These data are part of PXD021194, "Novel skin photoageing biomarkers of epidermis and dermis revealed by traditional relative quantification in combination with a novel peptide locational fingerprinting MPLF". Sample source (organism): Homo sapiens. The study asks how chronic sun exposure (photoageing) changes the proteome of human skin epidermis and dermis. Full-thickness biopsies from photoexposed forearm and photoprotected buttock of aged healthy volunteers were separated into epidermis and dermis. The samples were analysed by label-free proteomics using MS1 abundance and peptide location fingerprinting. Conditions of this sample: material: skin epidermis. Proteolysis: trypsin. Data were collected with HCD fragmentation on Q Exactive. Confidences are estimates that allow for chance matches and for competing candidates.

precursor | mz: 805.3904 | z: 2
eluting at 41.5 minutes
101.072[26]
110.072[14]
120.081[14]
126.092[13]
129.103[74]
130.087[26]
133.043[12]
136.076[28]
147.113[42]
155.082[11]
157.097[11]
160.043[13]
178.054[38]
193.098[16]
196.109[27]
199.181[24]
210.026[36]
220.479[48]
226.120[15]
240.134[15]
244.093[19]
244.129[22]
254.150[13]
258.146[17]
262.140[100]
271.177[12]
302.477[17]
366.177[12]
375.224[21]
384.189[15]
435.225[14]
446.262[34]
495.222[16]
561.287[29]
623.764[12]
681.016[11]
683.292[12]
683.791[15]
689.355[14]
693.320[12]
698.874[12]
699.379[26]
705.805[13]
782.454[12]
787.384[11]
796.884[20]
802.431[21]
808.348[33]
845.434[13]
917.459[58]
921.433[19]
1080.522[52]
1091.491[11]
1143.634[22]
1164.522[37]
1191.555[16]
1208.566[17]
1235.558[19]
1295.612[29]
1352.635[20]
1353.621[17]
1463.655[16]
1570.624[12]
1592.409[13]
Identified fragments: 101.07 = Imm-Q | 129.10 = a1+ | 130.09 = y1-NH3+ | 136.08 = Imm-Y | 147.11 = y1+ | 157.10 = b1+ | 240.13 = b2-H2O+ | 244.09 = internal QD | 244.13 = y2-H2O+ | 258.15 = b2+ | 262.14 = y2+ | 375.22 = y3+ | 384.19 = b4-H2O+ | 446.26 = y4+ | 561.29 = y5+ | 693.32 = b6+ | 796.88 = precursor-NH3++ | 802.43 = y7+ | 808.35 = b7+ | 917.46 = y8+ | 921.43 = b8+ | 1080.52 = y9+ | 1164.52 = b10+ | 1191.56 = y10-NH3+ | 1235.56 = b11+ | 1295.61 = y11+ | 1352.64 = y12+ | 1463.66 = b13+
Rank 1: [Formyl]-KTGSQYDIQDAIDK - good
Theoretical neutral mass: 1608.7631 Da; Error: +1.9 ppm; Explained intensity: 58%; Backbone bonds with an ion: 12 of 13; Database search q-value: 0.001; Protein: Desmoplakin (DSP, P15924); Location: 2523-2536; Protein's organism: Homo sapiens; Stretches of unproven order: S4-Q5